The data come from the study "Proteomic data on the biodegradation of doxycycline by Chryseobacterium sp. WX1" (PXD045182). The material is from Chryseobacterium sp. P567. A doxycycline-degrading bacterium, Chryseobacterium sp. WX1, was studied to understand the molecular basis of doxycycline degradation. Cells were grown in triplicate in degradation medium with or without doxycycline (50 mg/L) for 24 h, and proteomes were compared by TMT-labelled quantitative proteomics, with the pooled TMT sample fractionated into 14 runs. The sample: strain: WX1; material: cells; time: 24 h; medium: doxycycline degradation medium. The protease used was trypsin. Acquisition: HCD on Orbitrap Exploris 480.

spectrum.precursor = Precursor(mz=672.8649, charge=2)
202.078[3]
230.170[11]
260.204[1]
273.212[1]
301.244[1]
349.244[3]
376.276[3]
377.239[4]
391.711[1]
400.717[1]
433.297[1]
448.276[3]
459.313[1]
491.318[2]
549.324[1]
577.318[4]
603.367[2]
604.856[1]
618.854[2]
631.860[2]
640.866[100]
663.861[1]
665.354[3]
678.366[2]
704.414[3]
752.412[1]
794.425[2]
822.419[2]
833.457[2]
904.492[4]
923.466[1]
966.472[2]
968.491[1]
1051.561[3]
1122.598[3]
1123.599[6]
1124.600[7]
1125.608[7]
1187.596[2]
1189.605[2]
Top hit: [TMT6plex]-FAETGSM[Oxidation]K[TMT6plex]
Est. probability: 90%
Formula: C53[13C]8H99N11[15N]2O18S
Explained intensity: 74%
Bonds covered: 6 of 7
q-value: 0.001
From protein: Succinate CoA transferase (EU348_15530, A0A411DQ81)
Protein positions: 487-494
Neutral mass: 1343.715 Da
Order not fixed by the main ion series: G5-S6
Fragment annotation:
202.078[3] "unassigned"
230.170[11] "cleaved tag"
260.204[1] "unassigned"
273.212[1] "unassigned"
301.244[1] "unassigned"
349.244[3] "a1"
376.276[3] "y1"
377.239[4] "b1"
391.711[1] "unassigned"
400.717[1] "unassigned"
433.297[1] "unassigned"
448.276[3] "b2"
459.313[1] "y2-64"
491.318[2] "unassigned"
549.324[1] "a3"
577.318[4] "b3"
603.367[2] "y4-64"
604.856[1] "unassigned"
618.854[2] "unassigned"
631.860[2] "unassigned"
640.866[100] "parent-64(2+)"
663.861[1] "parent-18(2+)"
665.354[3] "unassigned"
678.366[2] "b4"
704.414[3] "y5-64"
752.412[1] "unassigned"
794.425[2] "a6"
822.419[2] "b6"
833.457[2] "y6-64"
904.492[4] "y7-64"
923.466[1] "unassigned"
966.472[2] "unassigned"
968.491[1] "y7"
1051.561[3] "unassigned"
1122.598[3] "unassigned"
1123.599[6] "unassigned"
1124.600[7] "unassigned"
1125.608[7] "unassigned"
1187.596[2] "unassigned"
1189.605[2] "unassigned"